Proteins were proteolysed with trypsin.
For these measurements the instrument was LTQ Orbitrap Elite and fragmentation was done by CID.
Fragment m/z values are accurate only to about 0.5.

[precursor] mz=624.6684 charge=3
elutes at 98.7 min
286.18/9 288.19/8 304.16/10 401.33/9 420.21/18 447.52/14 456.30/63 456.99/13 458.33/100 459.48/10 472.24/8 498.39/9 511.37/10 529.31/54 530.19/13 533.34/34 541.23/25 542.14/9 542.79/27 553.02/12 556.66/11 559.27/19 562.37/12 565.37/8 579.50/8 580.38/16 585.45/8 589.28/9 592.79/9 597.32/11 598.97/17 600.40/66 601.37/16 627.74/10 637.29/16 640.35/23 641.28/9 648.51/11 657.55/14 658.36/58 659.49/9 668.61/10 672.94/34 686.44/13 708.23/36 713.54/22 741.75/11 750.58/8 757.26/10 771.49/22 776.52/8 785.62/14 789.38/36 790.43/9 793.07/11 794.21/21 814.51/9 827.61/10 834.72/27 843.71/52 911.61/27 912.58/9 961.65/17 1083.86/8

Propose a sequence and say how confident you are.
SVVSDAVMGDPTLAAGLLR
Chance of being right: 99%

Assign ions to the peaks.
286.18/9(b3) 288.19/8(y2) 304.16/10(unassigned) 401.33/9(y3) 420.21/18(unassigned) 447.52/14(unassigned) 456.30/63(y9 2+) 456.99/13(unassigned) 458.33/100(y4) 459.48/10(y4 isotope) 472.24/8(b10-H2O 2+) 498.39/9(unassigned) 511.37/10(y5-H2O) 529.31/54(y5) 530.19/13(y5 isotope) 533.34/34(y11-H2O 2+) 541.23/25(unassigned) 542.14/9(unassigned) 542.79/27(y11 2+) 553.02/12(unassigned) 556.66/11(unassigned) 559.27/19(b6) 562.37/12(unassigned) 565.37/8(unassigned) 579.50/8(unassigned) 580.38/16(b12 2+) 585.45/8(unassigned) 589.28/9(unassigned) 592.79/9(unassigned) 597.32/11(unassigned) 598.97/17(unassigned) 600.40/66(y6) 601.37/16(y6 isotope) 627.74/10(unassigned) 637.29/16(b13 2+) 640.35/23(b7-H2O) 641.28/9(b7-H2O isotope) 648.51/11(unassigned) 657.55/14(y13 2+) 658.36/58(b7) 659.49/9(b7 isotope) 668.61/10(unassigned) 672.94/34(unassigned) 686.44/13(unassigned) 708.23/36(b15 2+) 713.54/22(y7) 741.75/11(unassigned) 750.58/8(y15 2+) 757.26/10(unassigned) 771.49/22(unassigned) 776.52/8(unassigned) 785.62/14(unassigned) 789.38/36(b8) 790.43/9(b8 isotope) 793.07/11(b17 2+) 794.21/21(y16 2+) 814.51/9(y8) 827.61/10(unassigned) 834.72/27(unassigned) 843.71/52(y17 2+) 911.61/27(y9) 912.58/9(y9 isotope) 961.65/17(unassigned) 1083.86/8(unassigned)

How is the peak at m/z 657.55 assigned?
For m/z 657.55, the assignment is y13 2+: the last 13 residues (VMGDPTLAAGLLR), charge 2+.

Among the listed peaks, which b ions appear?
b3, b6, b7, b8, b12, b13, b15 and b17.

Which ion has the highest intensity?
That's y4 at m/z 458.33, in other words the last 4 residues (GLLR), charge 1+.

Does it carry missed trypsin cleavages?
It has none.